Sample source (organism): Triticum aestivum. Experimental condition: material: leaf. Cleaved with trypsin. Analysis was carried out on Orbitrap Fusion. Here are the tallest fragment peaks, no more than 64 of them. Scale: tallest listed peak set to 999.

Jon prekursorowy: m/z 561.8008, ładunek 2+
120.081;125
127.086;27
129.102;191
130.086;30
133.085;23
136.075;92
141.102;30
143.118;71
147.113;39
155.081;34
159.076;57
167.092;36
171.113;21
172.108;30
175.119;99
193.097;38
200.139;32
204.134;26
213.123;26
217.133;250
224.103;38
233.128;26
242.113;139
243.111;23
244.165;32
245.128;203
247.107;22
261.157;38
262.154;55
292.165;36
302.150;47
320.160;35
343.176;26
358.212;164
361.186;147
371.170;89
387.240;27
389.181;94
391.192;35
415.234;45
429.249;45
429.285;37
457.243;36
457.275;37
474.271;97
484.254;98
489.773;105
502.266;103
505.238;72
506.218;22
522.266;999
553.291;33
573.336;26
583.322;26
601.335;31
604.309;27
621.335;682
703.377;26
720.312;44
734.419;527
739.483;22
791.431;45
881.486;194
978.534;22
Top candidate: SGPFLVPSYR, confident
Modifications: none
Theoretical neutral mass: 1121.5869 Da
Mass error: +0.1 ppm
Bonds covered: 6 of 9
Specificity: one end was not made by the enzyme
Residues the ladder does not order: S1-G2, P7-Y9
Assignments:
120.081;125 (immonium F)
127.086;27 (int. GP-28)
129.102;191 (unassigned)
130.086;30 (unassigned)
133.085;23 (unassigned)
136.075;92 (immonium Y)
141.102;30 (unassigned)
143.118;71 (unassigned)
147.113;39 (unassigned)
155.081;34 (int. GP)
159.076;57 (unassigned)
167.092;36 (unassigned)
171.113;21 (unassigned)
172.108;30 (unassigned)
175.119;99 (y1)
193.097;38 (unassigned)
200.139;32 (unassigned)
204.134;26 (unassigned)
213.123;26 (unassigned)
217.133;250 (int. PF-28)
224.103;38 (b3-18)
233.128;26 (unassigned)
242.113;139 (b3)
243.111;23 (unassigned)
244.165;32 (unassigned)
245.128;203 (int. PF)
247.107;22 (unassigned)
261.157;38 (int. FL)
262.154;55 (unassigned)
292.165;36 (unassigned)
302.150;47 (int. GPF)
320.160;35 (unassigned)
343.176;26 (unassigned)
358.212;164 (int. PFL)
361.186;147 (a4)
371.170;89 (b4-18)
387.240;27 (unassigned)
389.181;94 (b4)
391.192;35 (unassigned)
415.234;45 (int. GPFL)
429.249;45 (unassigned)
429.285;37 (unassigned)
457.243;36 (unassigned)
457.275;37 (unassigned)
474.271;97 (a5)
484.254;98 (b5-18)
489.773;105 (y8^2+)
502.266;103 (b5)
505.238;72 (y4-17)
506.218;22 (unassigned)
522.266;999 (y4)
553.291;33 (parent-17^2+)
573.336;26 (a6)
583.322;26 (b6-18)
601.335;31 (b6)
604.309;27 (y5-17)
621.335;682 (y5)
703.377;26 (unassigned)
720.312;44 (unassigned)
734.419;527 (y6)
739.483;22 (unassigned)
791.431;45 (unassigned)
881.486;194 (y7)
978.534;22 (y8)